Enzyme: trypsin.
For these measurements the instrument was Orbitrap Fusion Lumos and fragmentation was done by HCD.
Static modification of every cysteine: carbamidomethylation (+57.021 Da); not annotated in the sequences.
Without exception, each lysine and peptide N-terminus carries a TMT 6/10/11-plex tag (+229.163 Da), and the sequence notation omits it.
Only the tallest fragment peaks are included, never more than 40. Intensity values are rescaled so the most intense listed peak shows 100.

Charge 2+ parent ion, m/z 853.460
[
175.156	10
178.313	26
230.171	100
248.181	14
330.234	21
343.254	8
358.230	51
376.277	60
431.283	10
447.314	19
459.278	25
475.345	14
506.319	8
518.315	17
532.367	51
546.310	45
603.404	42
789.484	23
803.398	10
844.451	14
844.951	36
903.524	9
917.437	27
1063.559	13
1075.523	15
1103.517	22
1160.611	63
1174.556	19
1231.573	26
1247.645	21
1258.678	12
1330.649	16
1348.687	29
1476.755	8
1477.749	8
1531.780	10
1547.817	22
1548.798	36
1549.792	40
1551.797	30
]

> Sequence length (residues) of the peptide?
Residue count: 11.

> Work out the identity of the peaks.
| m/z | ion |
|---|---|
| 376.28 | y_1+ +K |
| 475.35 | y_2+ +V |
| 532.37 | y_3+ +G |
| 603.40 | y_4+ +A |
| 789.48 | y_5+ +W |
| 903.52 | y_6+ +N |
| 1063.56 | y_7+ +C |
| 1160.61 | y_8+ +P |
| 1247.65 | y_9+ +S |
| 1348.69 | y_10+ +T |
| 358.23 | b_1+ +Q |
| 459.28 | b_2+ +T |
| 546.31 | b_3+ +S |
| 803.40 | b_5+ +PC |
| 917.44 | b_6+ +N |
| 1103.52 | b_7+ +W |
| 1174.56 | b_8+ +A |
| 1231.57 | b_9+ +G |
| 1330.65 | b_10+ +V |
| 330.23 | a_1+ |
| 431.28 | a_2+ |
| 518.32 | a_3+ |
| 1075.52 | a_7+ |
| 844.45 | prec-H2O++ |
| 844.95 | prec-NH3++ |
| 230.17 | tag ion |

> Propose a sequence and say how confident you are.
#1 QTSPCNWAGVK, very strong, 99%

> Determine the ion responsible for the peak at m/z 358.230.
The signal at m/z 358.230 is annotated b_1+: the first residue (Q), charge 1+.

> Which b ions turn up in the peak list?
b1, b2, b3, b5, b6, b7, b8, b9 and b10.

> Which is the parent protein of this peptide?
Probable inactive receptor kinase At1g48480 (RKL1, Q9LP77), residues 58 to 68 (shared; other genes: 2).